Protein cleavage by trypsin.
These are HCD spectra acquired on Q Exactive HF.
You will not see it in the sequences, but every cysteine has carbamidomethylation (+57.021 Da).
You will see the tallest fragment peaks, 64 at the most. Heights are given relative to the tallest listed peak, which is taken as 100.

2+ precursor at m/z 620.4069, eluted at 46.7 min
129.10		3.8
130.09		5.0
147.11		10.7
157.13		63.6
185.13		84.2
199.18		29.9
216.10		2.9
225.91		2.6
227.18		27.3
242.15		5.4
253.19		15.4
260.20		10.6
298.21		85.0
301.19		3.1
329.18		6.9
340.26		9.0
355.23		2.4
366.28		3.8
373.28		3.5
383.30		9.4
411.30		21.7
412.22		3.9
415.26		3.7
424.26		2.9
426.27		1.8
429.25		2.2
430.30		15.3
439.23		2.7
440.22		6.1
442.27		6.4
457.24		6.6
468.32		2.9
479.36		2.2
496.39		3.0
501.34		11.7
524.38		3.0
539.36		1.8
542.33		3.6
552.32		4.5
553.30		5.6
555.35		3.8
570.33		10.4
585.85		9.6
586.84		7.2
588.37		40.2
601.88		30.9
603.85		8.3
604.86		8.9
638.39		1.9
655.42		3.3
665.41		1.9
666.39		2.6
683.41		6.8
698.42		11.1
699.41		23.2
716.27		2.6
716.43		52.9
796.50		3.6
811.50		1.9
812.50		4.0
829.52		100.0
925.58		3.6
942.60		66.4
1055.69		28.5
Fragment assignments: 147.11 -> y1+ +K, 260.20 -> y2+ +I, 373.28 -> y3+ +L, 430.30 -> y4+ +G, 501.34 -> y5+ +A, 588.37 -> y6+ +S, 716.43 -> y7+ +Q, 829.52 -> y8+ +L, 415.26 -> y8++, 942.60 -> y9+ +L, 1055.69 -> y10+ +L, 185.13 -> b2+ +AL, 298.21 -> b3+ +L, 411.30 -> b4+ +L, 524.38 -> b5+ +L, 129.10 -> y1-H2O+, 130.09 -> y1-NH3+, 698.42 -> y7-H2O+, 699.41 -> y7-NH3+, 811.50 -> y8-H2O+, 925.58 -> y9-NH3+, 157.13 -> a2+, 383.30 -> a4+, 496.39 -> a5+, 199.18 -> int LL-CO, 216.10 -> int QS, 227.18 -> int LL, 242.15 -> int LQ, 329.18 -> int LQS, 340.26 -> int LLL, 355.23 -> int LLQ, 442.27 -> int LLQS, 468.32 -> int LLLQ
Call: ALLLLQSAGLIK
Confidence: confident
Molecular formula: C58H106N14O15
Theoretical neutral mass: 1238.7962 Da
Error: +2.4 ppm
Share of listed intensity explained: 81%
Measured neutral mass: 1238.799 Da